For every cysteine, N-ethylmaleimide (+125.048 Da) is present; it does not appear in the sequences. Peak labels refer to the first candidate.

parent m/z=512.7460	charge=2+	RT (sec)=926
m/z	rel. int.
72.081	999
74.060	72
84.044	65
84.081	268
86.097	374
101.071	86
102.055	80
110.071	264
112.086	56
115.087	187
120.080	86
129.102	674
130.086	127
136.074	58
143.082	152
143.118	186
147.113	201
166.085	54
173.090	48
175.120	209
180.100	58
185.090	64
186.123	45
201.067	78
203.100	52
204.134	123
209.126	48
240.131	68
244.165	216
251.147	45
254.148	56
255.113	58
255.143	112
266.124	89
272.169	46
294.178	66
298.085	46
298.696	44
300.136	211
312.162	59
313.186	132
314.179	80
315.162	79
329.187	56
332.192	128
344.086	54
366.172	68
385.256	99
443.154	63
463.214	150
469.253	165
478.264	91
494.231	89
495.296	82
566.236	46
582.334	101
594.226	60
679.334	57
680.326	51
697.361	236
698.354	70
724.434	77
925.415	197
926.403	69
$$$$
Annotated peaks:
- y1, 147.113
- y2, 204.134
- y3, 332.192
- y4, 469.253
- y5, 582.334
- y6, 697.361
- y7, 925.415
- y7(2+), 463.214
- b3, 443.154
- y1-H2O, 129.102
- y1-NH3, 130.086
- y2-H2O, 186.123
- y3-H2O, 314.179
- y3-NH3, 315.162
- a2, 300.136
- internal LH, 251.147
- internal HQ, 266.124
- internal DLHQ, 494.231
- immonium V, 72.081
- immonium Q-NH3, 84.044
- immonium K-NH3, 84.081
- immonium L/I, 86.097
- immonium Q, 101.071
- immonium H, 110.071
Putative peptide: VCDLHQGK
Conf.: 0.99
Mods: only the fixed ones
Molecular formula: C43H69N13O14S
Monoisotopic mass: 1023.4808 Da
Cleavages seen: 7 of 7
Source protein: Myomesin 2 (Myom2, A0A8I6AC90)

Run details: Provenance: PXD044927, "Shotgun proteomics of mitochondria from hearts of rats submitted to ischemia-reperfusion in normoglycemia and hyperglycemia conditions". Organism of origin: Rattus norvegicus. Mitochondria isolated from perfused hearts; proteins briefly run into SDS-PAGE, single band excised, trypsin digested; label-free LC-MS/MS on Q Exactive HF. Sample conditions: material: cardiac mitochondria; treatment: ex vivo ischemia-reperfusion; medium: hyperglycemic Krebs-Henseleit buffer. enzyme=trypsin. Spectra from Q Exactive HF.